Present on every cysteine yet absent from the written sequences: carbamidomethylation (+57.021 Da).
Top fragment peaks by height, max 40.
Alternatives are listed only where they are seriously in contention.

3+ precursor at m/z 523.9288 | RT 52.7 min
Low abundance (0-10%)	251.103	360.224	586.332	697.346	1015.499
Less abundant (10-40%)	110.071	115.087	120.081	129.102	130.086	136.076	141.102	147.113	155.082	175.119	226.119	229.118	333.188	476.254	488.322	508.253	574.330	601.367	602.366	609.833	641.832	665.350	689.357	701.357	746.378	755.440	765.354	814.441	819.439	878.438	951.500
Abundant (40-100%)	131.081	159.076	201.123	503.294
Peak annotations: 110.07 [immonium H] | 131.08 [a(2)] | 159.08 [b(2)] | 175.12 [y(1)] | 476.25 [y(8)-CH4SO++] | 503.29 [y(4)] | 508.25 [y(8)++] | 586.33 [y(5)-CH4SO] | 609.83 [y(11)-CH4SO++] | 641.83 [y(11)++] | 697.35 [y(12)-H2O++] | 701.36 [y(6)-CH4SO] | 765.35 [y(6)] | 814.44 [y(7)-CH4SO] | 878.44 [y(7)] | 951.50 [y(8)-CH4SO] | 1015.50 [y(8)]
Leading candidate: SAEGPLHLDM[Oxidation]NITR
Chance of being right: 99%
Monoisotopic mass: 1568.7617 Da; Precursor mass error: +1.8 ppm; Intensity explained: 50%; Bonds covered: 7 of 13; Taxon: Dehalobacter restrictus; Order not shown by the fragments: S1-A2, G4-L6, D9-M10, N11-T13

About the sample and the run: Sample origin: Dehalobacter restrictus. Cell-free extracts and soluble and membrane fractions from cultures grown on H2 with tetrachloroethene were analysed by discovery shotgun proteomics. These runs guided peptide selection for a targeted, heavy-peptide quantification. Protease: trypsin. MS/MS on Orbitrap Exploris 480, fragmentation by HCD.